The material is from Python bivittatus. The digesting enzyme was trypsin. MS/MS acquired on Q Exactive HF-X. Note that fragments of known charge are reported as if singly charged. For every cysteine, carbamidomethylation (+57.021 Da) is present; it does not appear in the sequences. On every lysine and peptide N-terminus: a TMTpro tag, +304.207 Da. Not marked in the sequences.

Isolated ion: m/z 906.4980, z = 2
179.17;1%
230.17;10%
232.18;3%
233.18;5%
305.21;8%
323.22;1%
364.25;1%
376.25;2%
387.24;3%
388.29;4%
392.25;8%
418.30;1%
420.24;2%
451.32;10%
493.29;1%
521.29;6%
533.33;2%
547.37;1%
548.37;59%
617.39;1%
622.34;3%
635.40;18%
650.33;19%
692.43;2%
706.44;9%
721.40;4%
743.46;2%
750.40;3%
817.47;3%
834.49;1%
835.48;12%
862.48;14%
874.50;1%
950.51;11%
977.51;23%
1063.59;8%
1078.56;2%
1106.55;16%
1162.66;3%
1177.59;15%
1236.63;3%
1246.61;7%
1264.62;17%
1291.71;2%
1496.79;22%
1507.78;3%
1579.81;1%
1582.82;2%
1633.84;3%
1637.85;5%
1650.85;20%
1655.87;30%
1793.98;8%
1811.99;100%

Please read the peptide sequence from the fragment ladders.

Neutral mass 1810.981 Da (precursor m/z 906.4980, 2+).

y-ion ladder, read starting at the C-terminus, from H2O plus a proton (19.018):
y1 451.32: +432.30 = K(+304.21)
y2 548.37: +97.05 = P
y3 635.40: +87.03 = S
y4 706.44: +71.04 = A
y5 835.48: +129.04 = E
y6 950.51: +115.03 = D
y7 1063.59: +113.08 = L/I
y8 1162.66: +99.07 = V
y9 1291.71: +129.05 = E
Whole peptide (MH+) minus the last y ion: 520.28 = a gap, perhaps D + T, or E + S, after taking off the terminal +304.21

b series, read from the N-terminus, beginning at a proton (1.007):
b1 392.25: +391.24 = S with the terminal +304.21
b2 521.29: +129.04 = E
b3 650.33: +129.04 = E
b5 862.48: +212.15 = a gap, perhaps L/I + V
b6 977.51: +115.03 = D
b7 1106.55: +129.04 = E
b8 1177.59: +71.04 = A
b9 1264.62: +87.03 = S
The whole peptide (MH+ - H2O) lies 529.36 above the last b ion, matching a gap, perhaps K(+304.21) + P

Peptide: SEEVIDEASPK | calculated mass: 1810.981 Da. The masses do not tell L from I, so that choice is not read from the ladders.

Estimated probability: 99%
Annotated peaks: p 1811.99, y2 548.37, b6 977.51, b3 650.33, y3 635.40, b9 1264.62, b7 1106.55, b8 1177.59, b5 862.48, y5 835.48, y6 950.51, y1 451.32, y4 706.44, intact tag 305.21, b1 392.25, y7 1063.59, b9-H2O 1246.61, b2 521.29, y5-H2O 817.47, y8 1162.66, a9 1236.63, a3 622.34, a7 1078.56, y9 1291.71, y3-H2O 617.39, a5 834.49, a2 493.29, a1 364.25